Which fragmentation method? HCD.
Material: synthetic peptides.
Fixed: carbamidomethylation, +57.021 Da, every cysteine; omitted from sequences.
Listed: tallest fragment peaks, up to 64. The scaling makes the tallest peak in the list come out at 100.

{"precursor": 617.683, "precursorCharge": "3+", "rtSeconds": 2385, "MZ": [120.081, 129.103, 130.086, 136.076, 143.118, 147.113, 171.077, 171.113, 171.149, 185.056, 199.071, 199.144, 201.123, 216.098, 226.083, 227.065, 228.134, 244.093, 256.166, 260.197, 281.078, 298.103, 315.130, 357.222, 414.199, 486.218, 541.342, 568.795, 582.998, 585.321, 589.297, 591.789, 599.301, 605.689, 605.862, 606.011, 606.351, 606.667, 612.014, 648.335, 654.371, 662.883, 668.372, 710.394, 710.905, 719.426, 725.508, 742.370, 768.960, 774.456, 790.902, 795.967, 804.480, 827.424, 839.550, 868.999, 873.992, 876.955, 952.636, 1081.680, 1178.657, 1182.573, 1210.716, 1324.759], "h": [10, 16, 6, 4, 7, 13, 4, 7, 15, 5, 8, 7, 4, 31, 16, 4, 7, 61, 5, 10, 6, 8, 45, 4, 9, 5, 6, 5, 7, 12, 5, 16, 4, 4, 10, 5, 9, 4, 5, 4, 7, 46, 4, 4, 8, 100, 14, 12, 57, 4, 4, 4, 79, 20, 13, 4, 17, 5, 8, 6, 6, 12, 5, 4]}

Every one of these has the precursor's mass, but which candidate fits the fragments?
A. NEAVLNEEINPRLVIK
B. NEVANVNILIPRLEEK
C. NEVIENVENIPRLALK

A, that is, NEAVLNEEINPRLVIK. Matched fragment ions of the b and y series: 18 for A, 6 for B and 5 for C.

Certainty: 99%
Annotation:
147.113	y1
260.197	y2
725.508	y6
839.550	y7
952.636	y8
1081.680	y9
541.342	y9^2
1210.716	y10
605.862	y10^2
1324.759	y11
662.883	y11^2
719.426	y12^2
768.960	y13^2
804.480	y14^2
868.999	y15^2
244.093	b2
315.130	b3
414.199	b4
129.103	y1-H2O
130.086	y1-NH3
654.371	y11-NH3^2
795.967	y14-NH3^2
226.083	b2-H2O
227.065	b2-NH3
298.103	b3-NH3
216.098	a2
612.014	precursor-NH3^3
143.118	internal AV-CO
171.113	internal AV
228.134	internal LN
486.218	internal LNEE